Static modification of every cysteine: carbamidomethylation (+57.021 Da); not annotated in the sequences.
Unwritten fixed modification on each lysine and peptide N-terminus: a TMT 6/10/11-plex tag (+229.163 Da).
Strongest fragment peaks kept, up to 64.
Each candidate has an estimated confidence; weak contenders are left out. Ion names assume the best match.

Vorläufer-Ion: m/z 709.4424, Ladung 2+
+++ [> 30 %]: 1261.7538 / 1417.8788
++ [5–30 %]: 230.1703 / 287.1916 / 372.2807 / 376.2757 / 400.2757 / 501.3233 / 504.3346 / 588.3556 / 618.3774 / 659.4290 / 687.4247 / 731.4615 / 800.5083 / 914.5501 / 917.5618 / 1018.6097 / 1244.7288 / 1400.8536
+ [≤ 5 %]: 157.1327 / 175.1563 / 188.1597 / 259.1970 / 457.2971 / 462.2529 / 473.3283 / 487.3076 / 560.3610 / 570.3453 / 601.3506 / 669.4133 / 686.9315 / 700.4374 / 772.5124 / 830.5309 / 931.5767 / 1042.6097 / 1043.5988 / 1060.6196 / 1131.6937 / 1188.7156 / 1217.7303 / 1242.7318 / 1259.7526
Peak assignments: precursor = 1417.8788, cleaved tag = 230.1703, b5 = 687.4247, b4 = 588.3556, y3 = 618.3774, y1 = 376.2757, y4 = 731.4615, b6 = 800.5083, b2 = 400.2757, b1 = 287.1916, a2 = 372.2807, b3 = 501.3233, a5 = 659.4290, y2 = 504.3346, b7 = 914.5501, y6 = 917.5618, y7 = 1018.6097, b8 = 1042.6097, b5-H2O = 669.4133, y5 = 830.5309, b4-H2O = 570.3453, precursor-H2O++ = 700.4374, a4 = 560.3610, a3 = 473.3283, a1 = 259.1970, y8 = 1131.6937, y3-NH3 = 601.3506, y2-NH3 = 487.3076, a6 = 772.5124
Proposed peptide: GLTSVINQK
Certainty: 0.99
Precursor error: -0.3 ppm | Explained intensity: 80% | Bond coverage: 8 of 8 | Organism: Homo sapiens | Precursor neutral mass: 1416.870 Da | Stretches of unproven order: none

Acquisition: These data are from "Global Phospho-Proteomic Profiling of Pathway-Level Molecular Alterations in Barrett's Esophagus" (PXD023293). Source species: Homo sapiens. Experimental condition: material: esophageal biopsy; multiplexed: Barrett's esophagus, paired adjacent normal and non-Barrett's control biopsies. Proteins were proteolysed with trypsin. The experiment used Q Exactive HF-X as its mass spectrometer. Multiply charged fragments may be listed at their singly charged m/z, since the data were charge-deconvoluted.